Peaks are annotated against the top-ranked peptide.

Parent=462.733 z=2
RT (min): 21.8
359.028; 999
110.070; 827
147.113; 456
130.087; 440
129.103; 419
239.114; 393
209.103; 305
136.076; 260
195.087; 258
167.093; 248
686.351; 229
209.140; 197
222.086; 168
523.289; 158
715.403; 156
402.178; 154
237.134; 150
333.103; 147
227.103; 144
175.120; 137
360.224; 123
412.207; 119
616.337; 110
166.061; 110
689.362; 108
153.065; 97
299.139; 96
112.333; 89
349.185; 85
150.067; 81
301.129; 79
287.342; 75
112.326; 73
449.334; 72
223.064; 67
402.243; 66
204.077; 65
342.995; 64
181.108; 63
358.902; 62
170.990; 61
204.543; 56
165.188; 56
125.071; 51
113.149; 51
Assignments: 147.113 = y(1), 360.224 = y(4), 523.289 = y(5), 686.351 = y(6), 412.207 = y(7)++, 239.114 = b(2), 402.178 = b(3), 129.103 = y(1)-H2O, 130.087 = y(1)-NH3, 110.070 = imm H, 136.076 = imm Y
Potential peptides:
1) THYYGGVK [0.99]
Modified residues: none
Calculated mass: 923.4501 Da
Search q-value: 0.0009
Source protein: M18 family aminopeptidase (TPE_1815, S6A8R5)
Protein positions: 125-132
Observed mass: 923.451 Da

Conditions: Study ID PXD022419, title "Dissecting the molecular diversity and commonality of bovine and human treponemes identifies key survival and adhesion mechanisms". Proteins were digested with trypsin. MS instrument: Q Exactive.